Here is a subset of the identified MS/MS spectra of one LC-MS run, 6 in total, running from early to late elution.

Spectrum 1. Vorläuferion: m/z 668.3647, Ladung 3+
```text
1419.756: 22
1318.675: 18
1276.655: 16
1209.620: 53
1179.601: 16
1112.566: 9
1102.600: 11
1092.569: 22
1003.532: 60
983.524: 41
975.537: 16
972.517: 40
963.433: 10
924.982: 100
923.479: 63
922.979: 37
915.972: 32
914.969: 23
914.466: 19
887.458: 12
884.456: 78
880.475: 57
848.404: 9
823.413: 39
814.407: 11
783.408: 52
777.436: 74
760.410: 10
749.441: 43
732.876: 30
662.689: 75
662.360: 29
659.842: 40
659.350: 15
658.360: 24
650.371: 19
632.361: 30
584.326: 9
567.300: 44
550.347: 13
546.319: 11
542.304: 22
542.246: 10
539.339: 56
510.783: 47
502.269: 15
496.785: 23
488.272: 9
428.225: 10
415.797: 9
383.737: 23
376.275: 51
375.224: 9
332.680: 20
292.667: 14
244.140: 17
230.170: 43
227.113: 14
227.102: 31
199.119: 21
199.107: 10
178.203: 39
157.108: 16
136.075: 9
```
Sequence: RSPSRPLPEVTDEYK[TMT6plex]
Match confidence: confident
Competing matches: n/a
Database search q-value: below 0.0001
Protein's organism: Mus musculus
Precursor neutral mass: 2002.072 Da
Residues whose order the peaks leave open: R1-S2, P3-S4, P6-L7, D12-E13
Identified fragments: y5 (884.456), parent-NH3^3 (662.689), b7-NH3 (777.436), b9-NH3 (1003.532), y13^2 (880.475), y2 (539.339), y8 (1209.620), y4 (783.408), y1 (376.275), b9^2 (510.783), b5-NH3 (567.300), whole tag (230.170), y6 (983.524), b12-NH3^2 (659.842), int(PE) (227.102), b13^2 (732.876), parent-H2O^3 (662.360), y10 (1419.756), b6-NH3^2 (332.680), y3-H2O (650.371), b12-NH3 (1318.675), b2 (244.140), b9-NH3^2 (502.269), b12-H2O^2 (659.350), b2-NH3 (227.113), b5^2 (292.667), b14^2 (814.407), b10-NH3 (1102.600), b4 (428.225), int(PEVTD) (542.246), int(PE-CO) (199.107), b5 (584.326), y7 (1112.566), Imm-Y (136.075)

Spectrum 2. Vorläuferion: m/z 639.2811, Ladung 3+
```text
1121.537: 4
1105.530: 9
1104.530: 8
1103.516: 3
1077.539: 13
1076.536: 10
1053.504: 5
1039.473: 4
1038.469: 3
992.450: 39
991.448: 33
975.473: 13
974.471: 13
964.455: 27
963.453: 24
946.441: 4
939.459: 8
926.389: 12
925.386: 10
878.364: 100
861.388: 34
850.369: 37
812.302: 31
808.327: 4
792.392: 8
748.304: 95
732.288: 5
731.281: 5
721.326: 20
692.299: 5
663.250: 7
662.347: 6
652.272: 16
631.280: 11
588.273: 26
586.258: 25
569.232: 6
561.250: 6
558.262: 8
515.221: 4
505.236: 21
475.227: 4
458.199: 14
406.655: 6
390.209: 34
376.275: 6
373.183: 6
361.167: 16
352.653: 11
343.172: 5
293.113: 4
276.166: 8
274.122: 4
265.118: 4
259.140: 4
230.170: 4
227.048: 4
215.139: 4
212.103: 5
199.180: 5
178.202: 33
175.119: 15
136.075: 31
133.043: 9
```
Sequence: ADRDQYELLC[Carbamidomethyl]M[Oxidation]DNTR
Match confidence: confident
Competing matches: n/a
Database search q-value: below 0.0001
Protein's organism: Mus musculus
Precursor neutral mass: 1914.821 Da
Residues whose order the peaks leave open: A1-R3, Y6-E7
Identified fragments: b7 (878.364), y6-CH4SO (748.304), b8+i (992.450), a7 (850.369), y7-CH4SO (861.388), y3 (390.209), b8 (991.448), y6 (812.302), Imm-Y (136.075), a8+i (964.455), y5-CH4SO (588.273), b5 (586.258), a8 (963.453), y4 (505.236), y5 (652.272), y1 (175.119), b4 (458.199), y8-CH4SO+i (975.473), a9+i (1077.539), y8-CH4SO (974.471), a9 (1076.536), y7 (925.386), Imm-C(cam) (133.043), b9+i (1105.530), b9 (1104.530), a5 (558.262), y2 (276.166), y3-NH3 (373.183), b5-NH3 (569.232), y6^2 (406.655), b6-NH3 (732.288), b3 (343.172), int(DRDQ) (515.221), y2-NH3 (259.140), y8+i (1039.473), y8 (1038.469), y9-CH4SO (1103.516)

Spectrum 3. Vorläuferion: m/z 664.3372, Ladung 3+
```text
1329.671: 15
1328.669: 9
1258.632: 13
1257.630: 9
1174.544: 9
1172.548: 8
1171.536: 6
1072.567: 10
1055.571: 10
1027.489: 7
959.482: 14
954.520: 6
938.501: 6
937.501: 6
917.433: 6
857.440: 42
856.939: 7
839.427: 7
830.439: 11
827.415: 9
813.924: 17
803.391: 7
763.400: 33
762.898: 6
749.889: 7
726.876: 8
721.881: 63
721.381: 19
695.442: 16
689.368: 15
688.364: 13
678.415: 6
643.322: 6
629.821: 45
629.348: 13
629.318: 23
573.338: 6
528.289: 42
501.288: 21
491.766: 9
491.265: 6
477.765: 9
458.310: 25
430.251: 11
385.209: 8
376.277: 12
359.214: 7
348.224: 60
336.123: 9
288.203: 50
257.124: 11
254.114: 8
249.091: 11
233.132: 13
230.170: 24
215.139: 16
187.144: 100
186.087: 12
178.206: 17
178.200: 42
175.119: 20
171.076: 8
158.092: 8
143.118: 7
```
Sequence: [TMT6plex]-EAAQVDMVNDGVEDLR via the M+1 peak
Match confidence: fairly confident
Competing matches: n/a
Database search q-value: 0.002
Protein's organism: Mus musculus
Precursor neutral mass: 1989.990 Da (M+1 peak)
Residues whose order the peaks leave open: V5-V8, G11-D14
Identified fragments: y2 (288.203), whole tag (230.170), b3 (501.288), y1 (175.119), y6+i (689.368), y6 (688.364), b4 (629.348), b2 (430.251), y1-NH3 (158.092), b1 (359.214), y7 (803.391), y8 (917.433)

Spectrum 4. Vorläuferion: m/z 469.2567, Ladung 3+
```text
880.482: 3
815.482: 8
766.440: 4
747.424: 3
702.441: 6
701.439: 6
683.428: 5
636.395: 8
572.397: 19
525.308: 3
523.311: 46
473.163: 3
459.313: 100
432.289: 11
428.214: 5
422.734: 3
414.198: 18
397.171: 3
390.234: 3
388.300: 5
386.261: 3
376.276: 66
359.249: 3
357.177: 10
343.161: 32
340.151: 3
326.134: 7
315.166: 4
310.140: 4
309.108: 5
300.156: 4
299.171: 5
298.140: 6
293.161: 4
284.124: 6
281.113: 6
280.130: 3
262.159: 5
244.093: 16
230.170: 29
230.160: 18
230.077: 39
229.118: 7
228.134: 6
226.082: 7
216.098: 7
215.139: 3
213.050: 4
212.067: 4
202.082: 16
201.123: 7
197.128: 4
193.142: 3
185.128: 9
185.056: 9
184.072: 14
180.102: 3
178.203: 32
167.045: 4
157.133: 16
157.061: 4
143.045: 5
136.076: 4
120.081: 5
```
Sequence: NDIAINELM[Oxidation]K[TMT6plex]
Match confidence: confident
Competing matches: n/a
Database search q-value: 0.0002
Protein's organism: Mus musculus
Precursor neutral mass: 1404.748 Da
Residues whose order the peaks leave open: N1-D2, I5-E7
Identified fragments: y2-CH4SO (459.313), y1 (376.276), y2 (523.311), b2 (230.077), b3 (343.161), whole tag (230.170), y3-CH4SO (572.397), b4 (414.198), y2-CH4SO^2 (230.160), a2 (202.082), int(INE) (357.177), y3 (636.395), y5-CH4SO (815.482), b3-NH3 (326.134), y4-CH4SO (701.439), int(AINE) (428.214), int(AIN) (299.171), y2^2 (262.159), b2-H2O (212.067), a3 (315.166), b2-NH3 (213.050), int(DIA) (300.156), b4-NH3 (397.171), y4-H2O (747.424), y1-NH3 (359.249)

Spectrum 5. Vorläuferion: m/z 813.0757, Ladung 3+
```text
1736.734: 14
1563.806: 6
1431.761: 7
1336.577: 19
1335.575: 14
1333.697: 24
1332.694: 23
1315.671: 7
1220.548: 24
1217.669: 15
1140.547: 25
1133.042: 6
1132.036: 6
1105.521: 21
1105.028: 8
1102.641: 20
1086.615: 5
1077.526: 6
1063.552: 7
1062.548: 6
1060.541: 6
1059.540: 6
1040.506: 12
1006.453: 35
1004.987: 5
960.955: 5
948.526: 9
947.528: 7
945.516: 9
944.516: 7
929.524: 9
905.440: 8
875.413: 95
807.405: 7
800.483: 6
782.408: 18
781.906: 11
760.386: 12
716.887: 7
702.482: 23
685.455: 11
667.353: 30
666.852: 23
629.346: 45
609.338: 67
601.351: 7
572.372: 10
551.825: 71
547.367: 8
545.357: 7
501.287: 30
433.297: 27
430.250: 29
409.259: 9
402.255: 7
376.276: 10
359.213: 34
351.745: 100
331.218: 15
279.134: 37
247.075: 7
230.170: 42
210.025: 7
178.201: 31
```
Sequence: [TMT6plex]-EAAQMDMVN[Deamidated]DGVEDLRGK[TMT6plex]
Match confidence: confident
Competing matches: n/a
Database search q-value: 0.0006
Protein's organism: Mus musculus
Precursor neutral mass: 2436.205 Da
Residues whose order the peaks leave open: G11-E13, L15-R16
Identified fragments: y4^2 (351.745), b6 (875.413), y8^2 (551.825), y9^2 (609.338), b4 (629.346), whole tag (230.170), b7 (1006.453), b1 (359.213), b3 (501.287), y10^2+i (667.353), b2 (430.250), y2 (433.297), y10+i (1333.697), b9 (1220.548), y10^2 (666.852), y10 (1332.694), y4 (702.482), b8 (1105.521), y8 (1102.641), b10+i (1336.577), y12^2+i (782.408), a1 (331.218), y9 (1217.669), b10 (1335.575), b5 (760.386), y4-NH3 (685.455), y12^2 (781.906), y3-NH3 (572.372), y1 (376.276), y5^2 (409.259), y6-NH3 (929.524), y10-NH3 (1315.671), parent-NH3^3 (807.405), int(MD) (247.075), a2 (402.255), a4 (601.351), y11 (1431.761), a8 (1077.526), y5-NH3 (800.483)

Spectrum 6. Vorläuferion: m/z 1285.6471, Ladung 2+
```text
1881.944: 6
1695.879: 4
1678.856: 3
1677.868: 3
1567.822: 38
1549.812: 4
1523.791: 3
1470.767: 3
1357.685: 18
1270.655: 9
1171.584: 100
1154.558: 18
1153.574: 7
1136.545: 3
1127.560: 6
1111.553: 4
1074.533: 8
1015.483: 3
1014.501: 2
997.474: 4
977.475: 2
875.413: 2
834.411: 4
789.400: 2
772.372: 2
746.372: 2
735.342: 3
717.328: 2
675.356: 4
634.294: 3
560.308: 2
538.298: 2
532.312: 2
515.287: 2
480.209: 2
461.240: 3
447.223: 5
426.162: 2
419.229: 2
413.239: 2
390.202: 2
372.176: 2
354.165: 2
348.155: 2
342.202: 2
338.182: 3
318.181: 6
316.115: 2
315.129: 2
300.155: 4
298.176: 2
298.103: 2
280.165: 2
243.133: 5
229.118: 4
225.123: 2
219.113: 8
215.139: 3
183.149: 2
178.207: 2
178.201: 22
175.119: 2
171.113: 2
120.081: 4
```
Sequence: FAVELEGEQPISVPPSTNHTVYR
Match confidence: confident
Competing matches: n/a
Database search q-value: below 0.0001
Protein's organism: Mus musculus
Precursor neutral mass: 2569.280 Da
Residues whose order the peaks leave open: F1-A2, S16-T17, T20-V21
Identified fragments: y10 (1171.584), y14 (1567.822), y10-NH3 (1154.558), y12 (1357.685), y11 (1270.655), b2 (219.113), y9 (1074.533), y10-H2O (1153.574), y17 (1881.944), b3 (318.181), b4 (447.223), int(EL) (243.133), y14-H2O (1549.812), y15 (1695.879), int(AVE) (300.155), y5 (675.356), int(VE) (229.118), Imm-F (120.081), y13 (1470.767), int(PPSTNH) (634.294), y15-NH3 (1678.856), int(EL-CO) (215.139), y15-H2O (1677.868), y2 (338.182), int(PIS) (298.176), a5 (532.312), y8 (977.475), int(PIS-H2O) (280.165), b7 (746.372), y4 (538.298), int(EGE-H2O) (298.103), int(ELE-H2O) (354.165), int(GEQ) (315.129), y6 (789.400), int(VEL) (342.202), b5 (560.308), int(AV) (171.113), a4 (419.229), int(AVEL) (413.239), b8 (875.413), int(EL-H2O) (225.123), int(ELE) (372.176), y1 (175.119), int(EGE) (316.115), y6-NH3 (772.372)

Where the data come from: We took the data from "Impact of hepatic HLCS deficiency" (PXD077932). Sample origin: Mus musculus. Sample conditions: run type: fraction series; material: liver; genotype: Hlcs floxed; time: 24 h fasted; tmt mix: eGFP-injected control and iCre-injected Hlcs liver knockout; fraction: 23. The protein sample was treated with trypsin for digestion. Instrument and fragmentation method: Orbitrap Fusion Lumos, HCD.